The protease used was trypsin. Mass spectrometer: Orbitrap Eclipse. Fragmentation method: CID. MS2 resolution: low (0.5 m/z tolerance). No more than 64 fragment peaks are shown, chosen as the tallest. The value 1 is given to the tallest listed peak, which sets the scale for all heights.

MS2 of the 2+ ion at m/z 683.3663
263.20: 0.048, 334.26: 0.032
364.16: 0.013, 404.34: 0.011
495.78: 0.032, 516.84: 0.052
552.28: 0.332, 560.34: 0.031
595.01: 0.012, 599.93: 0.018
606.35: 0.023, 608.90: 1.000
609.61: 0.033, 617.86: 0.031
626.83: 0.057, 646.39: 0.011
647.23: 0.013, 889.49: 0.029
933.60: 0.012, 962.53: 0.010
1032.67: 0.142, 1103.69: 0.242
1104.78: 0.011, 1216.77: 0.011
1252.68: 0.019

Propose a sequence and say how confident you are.
(tmtpro)-VLEDGDVAIM
Confidence: 99%
Other candidates: none

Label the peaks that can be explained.
y2 at 263.20, y3 at 334.26, b1 at 404.34, b6 at 933.60, b7 at 1032.67, b8 at 1103.69, b9 at 1216.77, b8+i at 1104.78

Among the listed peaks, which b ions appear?
b1, b6, b7, b8 and b9.

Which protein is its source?
Polyribonucleotide nucleotidyltransferase (pnp, A0A5P2DPI5), residues 190 to 199.

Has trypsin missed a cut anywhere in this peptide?
Missed sites: 0.

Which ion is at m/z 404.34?
The m/z 404.34 peak is b1, meaning the first residue (V), charge 1+.